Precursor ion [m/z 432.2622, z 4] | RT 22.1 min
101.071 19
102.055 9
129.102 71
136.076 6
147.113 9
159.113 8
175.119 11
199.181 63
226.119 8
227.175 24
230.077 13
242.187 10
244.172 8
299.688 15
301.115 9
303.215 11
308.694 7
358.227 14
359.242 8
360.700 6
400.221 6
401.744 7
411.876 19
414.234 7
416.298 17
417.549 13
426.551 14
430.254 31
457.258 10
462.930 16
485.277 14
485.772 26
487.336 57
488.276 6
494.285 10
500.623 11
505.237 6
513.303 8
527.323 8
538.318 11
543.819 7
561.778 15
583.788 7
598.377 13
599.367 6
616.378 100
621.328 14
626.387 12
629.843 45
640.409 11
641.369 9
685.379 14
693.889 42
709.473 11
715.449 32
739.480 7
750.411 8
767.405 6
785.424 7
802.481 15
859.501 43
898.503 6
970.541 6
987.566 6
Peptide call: ILLKGDVQGSVEAIRK
Confidence in the match: confident
Modified residues: none | Calculated monoisotopic mass: 1725.0149 Da | Precursor mass error: +2.8 ppm | Intensity explained: 77% | Bonds covered: 14 of 15 | Protein match: Translation initiation factor IF-2 (infB, B2UQQ3) | Location: 486-501 | Taxon: Akkermansia muciniphila | Order not shown by the fragments: G5-D6
Peaks accounted for:
101.071 19 imm Q
102.055 9 imm E
129.102 71 y1-H2O
136.076 6 ?
147.113 9 y1
159.113 8 ?
175.119 11 ?
199.181 63 a2
226.119 8 ?
227.175 24 b2
230.077 13 ?
242.187 10 int. LK
244.172 8 y4++
299.688 15 y5-H2O++
301.115 9 ?
303.215 11 y2
308.694 7 y5++
358.227 14 y6++
359.242 8 ?
360.700 6 ?
400.221 6 int. KGDV
401.744 7 y7++
411.876 19 ?
414.234 7 int. LKGD
416.298 17 y3
417.549 13 ?
426.551 14 ?
430.254 31 y8++
457.258 10 ?
462.930 16 y13+++
485.277 14 y9-H2O++
485.772 26 y9-NH3++
487.336 57 y4
488.276 6 ?
494.285 10 y9++
500.623 11 y14+++
505.237 6 ?
513.303 8 ?
527.323 8 ?
538.318 11 y15+++
543.819 7 y10++
561.778 15 ?
583.788 7 ?
598.377 13 ?
599.367 6 ?
616.378 100 y5
621.328 14 y12-NH3++
626.387 12 ?
629.843 45 y12++
640.409 11 b6
641.369 9 ?
685.379 14 y13-NH3++
693.889 42 y13++
709.473 11 ?
715.449 32 y6
739.480 7 b7
750.411 8 ?
767.405 6 ?
785.424 7 ?
802.481 15 y7
859.501 43 y8
898.503 6 ?
970.541 6 y9-NH3
987.566 6 y9

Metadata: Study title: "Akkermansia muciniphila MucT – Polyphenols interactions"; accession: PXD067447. The biological source of the sample is Akkermansia muciniphila ATCC BAA-835. Recorded for this sample: strain: MucT (ATCC BAA-835); material: cells; medium: basal medium; treatment: vehicle control; time: 12 h. Digestion of the proteins employed trypsin. How were the spectra acquired? On Orbitrap Exploris 480, using HCD.